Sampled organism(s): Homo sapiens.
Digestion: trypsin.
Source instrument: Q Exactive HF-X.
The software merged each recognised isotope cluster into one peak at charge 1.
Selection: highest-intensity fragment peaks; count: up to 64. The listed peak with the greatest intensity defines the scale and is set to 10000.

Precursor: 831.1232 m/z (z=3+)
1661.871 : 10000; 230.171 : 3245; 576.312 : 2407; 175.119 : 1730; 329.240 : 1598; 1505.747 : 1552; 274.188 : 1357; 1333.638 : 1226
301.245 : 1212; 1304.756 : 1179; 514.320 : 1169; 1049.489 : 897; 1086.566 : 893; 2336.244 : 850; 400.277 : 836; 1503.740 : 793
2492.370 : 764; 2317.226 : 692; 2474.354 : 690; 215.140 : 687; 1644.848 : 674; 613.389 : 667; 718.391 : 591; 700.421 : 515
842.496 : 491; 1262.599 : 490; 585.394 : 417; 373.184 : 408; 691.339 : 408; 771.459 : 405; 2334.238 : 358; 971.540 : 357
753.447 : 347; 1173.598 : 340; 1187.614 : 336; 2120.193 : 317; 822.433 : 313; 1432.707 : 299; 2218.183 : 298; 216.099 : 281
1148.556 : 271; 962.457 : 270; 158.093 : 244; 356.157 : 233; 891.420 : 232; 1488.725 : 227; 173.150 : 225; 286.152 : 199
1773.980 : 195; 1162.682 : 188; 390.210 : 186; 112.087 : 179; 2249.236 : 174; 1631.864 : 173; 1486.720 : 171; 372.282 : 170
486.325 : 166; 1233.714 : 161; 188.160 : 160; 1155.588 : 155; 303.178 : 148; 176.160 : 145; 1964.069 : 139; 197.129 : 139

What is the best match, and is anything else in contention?
- EIENQK[+229.1629]TDAASK[+229.1629]PFAEVR (99%)

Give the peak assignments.
imm R-NH3 112.087
y1-NH3 158.093
y1 175.119
a2 215.140
tag ion 230.171
y2 274.188
y6 718.391
b6 971.540
y8 1162.682
b8 1187.614
y9 1233.714
y10 1304.756
b12 1773.980
y15 2120.193
b16 2218.183
y16 2249.236

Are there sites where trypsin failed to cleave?
Missed cleavage count: 1; located after K6.

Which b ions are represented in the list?
b6, b8, b12 and b16.

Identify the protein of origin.
Peptidyl-prolyl cis-trans isomerase G (PPIG, Q13427), residues 153 to 170.